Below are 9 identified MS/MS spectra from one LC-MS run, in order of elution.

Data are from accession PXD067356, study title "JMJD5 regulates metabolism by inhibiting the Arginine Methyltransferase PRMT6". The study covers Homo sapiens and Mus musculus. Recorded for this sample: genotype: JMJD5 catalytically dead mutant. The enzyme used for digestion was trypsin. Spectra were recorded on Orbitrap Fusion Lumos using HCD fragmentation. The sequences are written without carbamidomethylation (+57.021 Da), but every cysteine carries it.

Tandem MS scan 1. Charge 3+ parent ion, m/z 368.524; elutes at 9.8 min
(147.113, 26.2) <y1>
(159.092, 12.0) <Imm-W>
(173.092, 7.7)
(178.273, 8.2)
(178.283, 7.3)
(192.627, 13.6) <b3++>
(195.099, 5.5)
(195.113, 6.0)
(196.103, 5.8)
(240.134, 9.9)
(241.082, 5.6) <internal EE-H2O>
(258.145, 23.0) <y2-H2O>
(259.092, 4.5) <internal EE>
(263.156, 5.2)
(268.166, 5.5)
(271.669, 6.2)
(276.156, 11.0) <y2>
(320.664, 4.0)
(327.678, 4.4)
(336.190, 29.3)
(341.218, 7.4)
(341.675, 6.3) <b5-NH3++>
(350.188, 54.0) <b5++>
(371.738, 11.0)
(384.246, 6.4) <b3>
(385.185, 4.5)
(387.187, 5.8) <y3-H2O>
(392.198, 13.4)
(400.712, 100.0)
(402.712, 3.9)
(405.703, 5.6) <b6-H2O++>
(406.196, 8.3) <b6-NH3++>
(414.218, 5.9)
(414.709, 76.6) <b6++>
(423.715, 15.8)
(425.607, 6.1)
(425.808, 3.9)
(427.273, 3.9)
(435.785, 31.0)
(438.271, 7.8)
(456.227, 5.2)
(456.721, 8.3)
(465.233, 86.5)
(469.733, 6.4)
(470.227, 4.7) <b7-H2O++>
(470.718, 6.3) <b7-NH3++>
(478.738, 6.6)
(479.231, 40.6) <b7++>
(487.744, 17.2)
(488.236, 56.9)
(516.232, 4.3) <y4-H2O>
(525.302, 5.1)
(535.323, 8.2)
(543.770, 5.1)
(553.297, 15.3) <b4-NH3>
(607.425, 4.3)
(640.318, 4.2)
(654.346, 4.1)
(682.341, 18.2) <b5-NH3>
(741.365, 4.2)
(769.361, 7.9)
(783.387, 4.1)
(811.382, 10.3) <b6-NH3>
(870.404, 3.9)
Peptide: RARWEEEK
Match probability: 0.99
Precursor neutral mass: 1102.550 Da; Residues the ladder does not order: R1-R3, W4-E5

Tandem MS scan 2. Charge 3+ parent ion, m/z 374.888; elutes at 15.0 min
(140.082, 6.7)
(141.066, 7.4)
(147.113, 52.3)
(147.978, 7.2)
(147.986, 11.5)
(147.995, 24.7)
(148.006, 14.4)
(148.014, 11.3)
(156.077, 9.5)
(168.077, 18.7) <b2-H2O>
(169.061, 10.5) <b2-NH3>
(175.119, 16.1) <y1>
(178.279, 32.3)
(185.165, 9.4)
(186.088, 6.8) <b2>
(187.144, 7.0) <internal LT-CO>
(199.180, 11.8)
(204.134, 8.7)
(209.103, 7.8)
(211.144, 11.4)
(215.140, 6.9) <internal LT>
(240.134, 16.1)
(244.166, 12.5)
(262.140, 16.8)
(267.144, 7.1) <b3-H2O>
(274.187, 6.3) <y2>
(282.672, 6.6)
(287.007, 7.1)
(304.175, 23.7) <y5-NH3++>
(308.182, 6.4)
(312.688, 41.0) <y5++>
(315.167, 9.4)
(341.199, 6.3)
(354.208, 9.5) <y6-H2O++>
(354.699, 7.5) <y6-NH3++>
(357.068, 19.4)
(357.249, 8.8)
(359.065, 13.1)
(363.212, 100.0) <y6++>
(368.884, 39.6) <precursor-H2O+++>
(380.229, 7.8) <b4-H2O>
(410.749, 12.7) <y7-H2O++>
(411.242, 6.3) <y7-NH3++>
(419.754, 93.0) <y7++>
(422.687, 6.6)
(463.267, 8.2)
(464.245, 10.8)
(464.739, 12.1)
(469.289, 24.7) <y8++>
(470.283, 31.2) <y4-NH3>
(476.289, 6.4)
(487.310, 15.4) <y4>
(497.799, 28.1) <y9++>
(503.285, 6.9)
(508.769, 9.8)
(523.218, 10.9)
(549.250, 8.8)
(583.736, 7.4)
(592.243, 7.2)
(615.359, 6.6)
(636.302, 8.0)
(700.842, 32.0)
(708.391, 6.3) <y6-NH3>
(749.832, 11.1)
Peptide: QGVLTHGRVR
Match probability: 0.99
Precursor neutral mass: 1121.642 Da; Residues the ladder does not order: G7-R8

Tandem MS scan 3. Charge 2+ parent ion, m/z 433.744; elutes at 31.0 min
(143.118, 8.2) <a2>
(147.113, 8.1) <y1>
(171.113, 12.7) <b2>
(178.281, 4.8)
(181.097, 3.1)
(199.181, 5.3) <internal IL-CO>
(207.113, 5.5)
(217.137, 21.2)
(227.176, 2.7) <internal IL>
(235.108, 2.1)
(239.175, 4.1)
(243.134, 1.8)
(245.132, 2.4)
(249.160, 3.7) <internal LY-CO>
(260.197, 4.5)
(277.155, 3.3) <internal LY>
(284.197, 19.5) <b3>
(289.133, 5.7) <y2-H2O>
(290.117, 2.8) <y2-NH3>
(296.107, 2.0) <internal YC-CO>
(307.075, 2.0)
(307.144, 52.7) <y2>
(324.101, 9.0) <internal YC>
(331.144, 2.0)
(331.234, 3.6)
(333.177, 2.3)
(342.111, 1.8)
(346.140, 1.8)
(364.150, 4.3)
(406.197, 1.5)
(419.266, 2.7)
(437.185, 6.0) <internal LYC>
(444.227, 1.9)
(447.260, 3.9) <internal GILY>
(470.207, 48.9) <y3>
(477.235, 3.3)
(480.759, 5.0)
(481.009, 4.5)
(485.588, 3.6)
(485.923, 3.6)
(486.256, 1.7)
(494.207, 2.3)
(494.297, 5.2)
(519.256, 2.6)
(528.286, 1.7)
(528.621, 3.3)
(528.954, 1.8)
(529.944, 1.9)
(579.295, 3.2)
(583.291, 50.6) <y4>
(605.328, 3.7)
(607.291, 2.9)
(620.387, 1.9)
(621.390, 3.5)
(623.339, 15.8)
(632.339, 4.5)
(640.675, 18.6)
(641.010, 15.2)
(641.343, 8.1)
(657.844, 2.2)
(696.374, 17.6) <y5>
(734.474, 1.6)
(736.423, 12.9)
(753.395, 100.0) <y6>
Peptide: IGILYCK
Match probability: 0.99
Precursor neutral mass: 865.473 Da; Residues the ladder does not order: none
Further peaks fit a co-eluting peptide: MLEYALK (2+, m/z 434.24): b2 at 245.132; y2 at 260.197; y3 at 331.234; y4 at 494.297; y5 at 623.339; y6 at 736.423

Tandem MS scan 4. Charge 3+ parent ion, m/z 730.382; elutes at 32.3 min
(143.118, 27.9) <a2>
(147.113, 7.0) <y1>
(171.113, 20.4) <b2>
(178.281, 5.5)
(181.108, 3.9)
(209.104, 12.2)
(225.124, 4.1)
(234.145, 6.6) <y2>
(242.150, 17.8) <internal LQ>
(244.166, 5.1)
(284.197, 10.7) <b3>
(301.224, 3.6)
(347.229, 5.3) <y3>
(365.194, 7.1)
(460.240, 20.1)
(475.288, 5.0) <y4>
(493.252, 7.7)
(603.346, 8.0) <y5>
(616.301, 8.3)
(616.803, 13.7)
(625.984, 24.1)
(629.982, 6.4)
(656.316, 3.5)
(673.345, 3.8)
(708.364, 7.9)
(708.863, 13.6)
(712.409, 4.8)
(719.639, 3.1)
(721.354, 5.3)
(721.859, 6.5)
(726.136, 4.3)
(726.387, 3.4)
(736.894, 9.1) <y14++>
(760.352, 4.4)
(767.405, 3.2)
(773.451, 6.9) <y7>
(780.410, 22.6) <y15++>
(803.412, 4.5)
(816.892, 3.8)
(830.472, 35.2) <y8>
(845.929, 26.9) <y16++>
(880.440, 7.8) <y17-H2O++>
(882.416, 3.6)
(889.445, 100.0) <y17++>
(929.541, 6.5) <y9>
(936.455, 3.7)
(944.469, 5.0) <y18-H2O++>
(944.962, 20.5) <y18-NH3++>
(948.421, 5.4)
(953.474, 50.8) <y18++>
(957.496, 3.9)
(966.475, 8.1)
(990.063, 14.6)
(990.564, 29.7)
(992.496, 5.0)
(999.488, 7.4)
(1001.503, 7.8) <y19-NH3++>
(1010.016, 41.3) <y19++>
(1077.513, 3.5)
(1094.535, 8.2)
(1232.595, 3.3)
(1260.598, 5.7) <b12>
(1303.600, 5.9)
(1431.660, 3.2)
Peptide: AVLQSMSGRESNVGGIQQLSK
Match probability: 0.99
Precursor neutral mass: 2188.124 Da; Residues the ladder does not order: A1-V2, G8-N12, G15-I16

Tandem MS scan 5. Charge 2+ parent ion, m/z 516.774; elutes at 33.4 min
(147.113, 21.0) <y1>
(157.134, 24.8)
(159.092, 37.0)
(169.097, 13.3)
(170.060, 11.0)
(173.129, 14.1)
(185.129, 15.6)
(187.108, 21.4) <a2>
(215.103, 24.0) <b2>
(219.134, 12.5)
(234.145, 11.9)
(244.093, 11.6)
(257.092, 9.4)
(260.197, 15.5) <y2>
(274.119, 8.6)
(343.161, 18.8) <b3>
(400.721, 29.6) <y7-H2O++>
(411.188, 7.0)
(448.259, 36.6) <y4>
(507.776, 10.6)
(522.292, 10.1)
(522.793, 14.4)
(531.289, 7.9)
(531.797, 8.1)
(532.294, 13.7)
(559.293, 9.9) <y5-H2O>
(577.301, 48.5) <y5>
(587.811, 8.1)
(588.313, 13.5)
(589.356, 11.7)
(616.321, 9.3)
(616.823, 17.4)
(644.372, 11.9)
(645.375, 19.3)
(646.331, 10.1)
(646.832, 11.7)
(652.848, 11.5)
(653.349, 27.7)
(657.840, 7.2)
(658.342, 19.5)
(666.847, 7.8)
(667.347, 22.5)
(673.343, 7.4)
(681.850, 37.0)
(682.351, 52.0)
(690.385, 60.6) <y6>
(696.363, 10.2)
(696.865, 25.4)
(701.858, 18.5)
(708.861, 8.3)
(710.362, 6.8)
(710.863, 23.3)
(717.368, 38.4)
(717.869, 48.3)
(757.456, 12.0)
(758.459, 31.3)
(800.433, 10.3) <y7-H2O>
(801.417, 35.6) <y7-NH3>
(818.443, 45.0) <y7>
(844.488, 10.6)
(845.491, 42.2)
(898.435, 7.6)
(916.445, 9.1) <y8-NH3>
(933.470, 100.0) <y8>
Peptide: VDQLEGMLK
Match probability: 0.99
Precursor neutral mass: 1031.533 Da; Residues the ladder does not order: G6-M7
Further peaks fit a co-eluting peptide: WSLLQQQK (2+, m/z 515.79): b2 at 274.119; y4 at 531.289; y5 at 644.372; y6 at 757.456; y7 at 844.488

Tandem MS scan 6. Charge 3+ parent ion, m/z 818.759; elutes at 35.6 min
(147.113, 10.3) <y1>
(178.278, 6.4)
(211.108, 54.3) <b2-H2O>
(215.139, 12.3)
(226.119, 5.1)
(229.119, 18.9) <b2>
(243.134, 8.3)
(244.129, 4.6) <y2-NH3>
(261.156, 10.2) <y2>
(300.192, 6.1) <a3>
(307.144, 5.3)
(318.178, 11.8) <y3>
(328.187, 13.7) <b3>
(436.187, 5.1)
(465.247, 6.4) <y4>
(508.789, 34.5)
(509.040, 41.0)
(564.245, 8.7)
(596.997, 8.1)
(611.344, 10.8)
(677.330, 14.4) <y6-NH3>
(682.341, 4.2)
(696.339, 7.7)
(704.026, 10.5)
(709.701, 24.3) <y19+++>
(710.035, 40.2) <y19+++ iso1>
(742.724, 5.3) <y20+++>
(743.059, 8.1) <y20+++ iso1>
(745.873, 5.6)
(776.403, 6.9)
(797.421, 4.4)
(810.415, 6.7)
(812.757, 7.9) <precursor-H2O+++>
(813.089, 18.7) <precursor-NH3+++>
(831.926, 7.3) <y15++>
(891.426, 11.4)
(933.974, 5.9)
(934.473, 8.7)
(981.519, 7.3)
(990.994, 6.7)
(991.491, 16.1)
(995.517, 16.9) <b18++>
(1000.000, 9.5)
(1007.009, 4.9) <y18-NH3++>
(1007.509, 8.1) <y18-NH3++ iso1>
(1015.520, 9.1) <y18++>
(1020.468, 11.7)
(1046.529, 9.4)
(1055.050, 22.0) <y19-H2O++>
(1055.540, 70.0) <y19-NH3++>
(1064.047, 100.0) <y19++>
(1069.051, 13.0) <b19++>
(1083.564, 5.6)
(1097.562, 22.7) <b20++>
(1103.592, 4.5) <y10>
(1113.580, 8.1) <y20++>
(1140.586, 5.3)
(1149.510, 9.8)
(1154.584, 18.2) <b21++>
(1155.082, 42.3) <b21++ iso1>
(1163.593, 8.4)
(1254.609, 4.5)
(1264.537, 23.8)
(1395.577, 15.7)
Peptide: (ac)-SVVPPNRSQTGWPRGVTQFGNK
Match probability: 0.90
Precursor neutral mass: 2453.255 Da; Residues the ladder does not order: S1-V2, P5-R7, S8-W12, P13-Q18

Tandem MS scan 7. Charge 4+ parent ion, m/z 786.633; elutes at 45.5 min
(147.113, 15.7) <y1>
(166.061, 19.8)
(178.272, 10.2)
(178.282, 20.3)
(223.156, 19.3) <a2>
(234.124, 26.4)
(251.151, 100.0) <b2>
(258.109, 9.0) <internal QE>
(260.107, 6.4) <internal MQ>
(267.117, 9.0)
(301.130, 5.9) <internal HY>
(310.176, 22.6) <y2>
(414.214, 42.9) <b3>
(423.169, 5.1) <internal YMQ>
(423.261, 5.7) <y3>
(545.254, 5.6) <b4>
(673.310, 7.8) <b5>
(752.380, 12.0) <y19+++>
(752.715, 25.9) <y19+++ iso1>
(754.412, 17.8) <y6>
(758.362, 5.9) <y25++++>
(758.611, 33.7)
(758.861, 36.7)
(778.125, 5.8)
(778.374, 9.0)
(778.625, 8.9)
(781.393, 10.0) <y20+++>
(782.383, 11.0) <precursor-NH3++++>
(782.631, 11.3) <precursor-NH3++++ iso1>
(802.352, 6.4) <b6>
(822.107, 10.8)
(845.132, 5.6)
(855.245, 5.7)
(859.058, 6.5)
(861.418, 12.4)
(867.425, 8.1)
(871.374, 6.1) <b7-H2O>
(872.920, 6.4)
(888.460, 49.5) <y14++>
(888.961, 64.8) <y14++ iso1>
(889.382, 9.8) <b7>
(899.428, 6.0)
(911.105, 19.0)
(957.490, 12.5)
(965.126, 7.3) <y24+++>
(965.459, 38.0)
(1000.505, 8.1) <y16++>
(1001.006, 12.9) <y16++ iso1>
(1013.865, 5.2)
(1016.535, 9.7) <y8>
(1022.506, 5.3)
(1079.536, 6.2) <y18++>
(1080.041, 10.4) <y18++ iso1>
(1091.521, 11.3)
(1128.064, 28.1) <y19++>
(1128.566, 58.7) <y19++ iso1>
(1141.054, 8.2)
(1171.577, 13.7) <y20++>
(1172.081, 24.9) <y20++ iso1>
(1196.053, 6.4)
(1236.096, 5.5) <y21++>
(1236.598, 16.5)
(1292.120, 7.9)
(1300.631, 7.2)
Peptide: LHYMQESPGTSHPMLRFDYVPSFLYK
Match probability: 0.99
Precursor neutral mass: 3142.503 Da; Residues the ladder does not order: G9-T10, S11-H12, P13-D18, Y19-V20, P21-F23

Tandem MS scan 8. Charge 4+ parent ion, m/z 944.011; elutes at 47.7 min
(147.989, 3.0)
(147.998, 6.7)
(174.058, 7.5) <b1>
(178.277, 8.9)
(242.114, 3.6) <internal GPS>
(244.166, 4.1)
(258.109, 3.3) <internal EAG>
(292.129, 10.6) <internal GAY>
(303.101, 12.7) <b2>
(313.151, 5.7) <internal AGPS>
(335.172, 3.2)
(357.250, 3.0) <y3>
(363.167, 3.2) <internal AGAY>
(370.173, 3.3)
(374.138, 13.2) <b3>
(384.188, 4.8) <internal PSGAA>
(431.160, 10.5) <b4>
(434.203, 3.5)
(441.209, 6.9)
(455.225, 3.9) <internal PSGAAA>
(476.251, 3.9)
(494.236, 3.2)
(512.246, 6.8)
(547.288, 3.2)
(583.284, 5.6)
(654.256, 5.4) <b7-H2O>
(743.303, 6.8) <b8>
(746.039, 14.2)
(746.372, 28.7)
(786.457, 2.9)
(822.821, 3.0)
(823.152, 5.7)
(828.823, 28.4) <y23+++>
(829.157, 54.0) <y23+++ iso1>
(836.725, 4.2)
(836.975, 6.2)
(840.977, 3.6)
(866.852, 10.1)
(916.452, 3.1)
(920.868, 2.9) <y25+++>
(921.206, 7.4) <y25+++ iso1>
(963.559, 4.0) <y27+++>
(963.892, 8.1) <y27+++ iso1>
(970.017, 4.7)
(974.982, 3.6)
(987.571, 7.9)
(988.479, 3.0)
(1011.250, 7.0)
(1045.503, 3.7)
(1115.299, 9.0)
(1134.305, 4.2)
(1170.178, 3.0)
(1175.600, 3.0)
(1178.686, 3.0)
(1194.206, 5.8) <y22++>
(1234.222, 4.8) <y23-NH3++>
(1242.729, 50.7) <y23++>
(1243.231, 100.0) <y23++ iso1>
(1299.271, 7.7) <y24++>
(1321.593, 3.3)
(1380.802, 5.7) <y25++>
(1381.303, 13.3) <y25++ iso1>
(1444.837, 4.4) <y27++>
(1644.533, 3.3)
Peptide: (ac)-MEAGPSGAAAGAYLPPLQQVFQAPRRPGIGTVGKPIK
Match probability: 0.90
Precursor neutral mass: 3772.015 Da; Residues the ladder does not order: P5-A8, G11-A12, P16-K34, P35-K37

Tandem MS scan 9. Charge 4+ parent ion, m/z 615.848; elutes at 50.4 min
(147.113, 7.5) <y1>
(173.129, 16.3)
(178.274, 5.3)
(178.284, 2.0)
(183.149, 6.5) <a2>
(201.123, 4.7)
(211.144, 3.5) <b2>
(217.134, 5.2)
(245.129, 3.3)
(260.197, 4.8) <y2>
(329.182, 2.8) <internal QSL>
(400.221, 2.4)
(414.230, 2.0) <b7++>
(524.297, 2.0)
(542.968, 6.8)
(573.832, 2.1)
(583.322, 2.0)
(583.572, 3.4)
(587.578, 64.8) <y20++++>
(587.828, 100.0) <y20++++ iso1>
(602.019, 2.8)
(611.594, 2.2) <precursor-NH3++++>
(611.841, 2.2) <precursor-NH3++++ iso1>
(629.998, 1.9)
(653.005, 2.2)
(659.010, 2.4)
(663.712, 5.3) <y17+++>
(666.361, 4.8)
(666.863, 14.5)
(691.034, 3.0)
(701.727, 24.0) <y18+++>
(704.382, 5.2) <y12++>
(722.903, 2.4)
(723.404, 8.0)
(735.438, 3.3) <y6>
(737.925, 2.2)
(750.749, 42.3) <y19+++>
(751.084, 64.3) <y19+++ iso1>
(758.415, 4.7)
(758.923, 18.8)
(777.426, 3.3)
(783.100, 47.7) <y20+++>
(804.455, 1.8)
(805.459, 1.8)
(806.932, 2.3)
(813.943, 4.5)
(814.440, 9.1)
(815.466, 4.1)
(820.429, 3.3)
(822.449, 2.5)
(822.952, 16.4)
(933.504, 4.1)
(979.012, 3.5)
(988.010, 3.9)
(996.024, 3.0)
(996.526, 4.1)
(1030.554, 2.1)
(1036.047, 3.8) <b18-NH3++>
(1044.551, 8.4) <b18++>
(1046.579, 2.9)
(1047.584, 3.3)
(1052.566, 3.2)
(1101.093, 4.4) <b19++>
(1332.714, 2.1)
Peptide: LPFNAQRIISLSRNDFQSLLK
Match probability: 0.99
Precursor neutral mass: 2459.363 Da; Residues the ladder does not order: A5-R7, S10-D15, F16-S18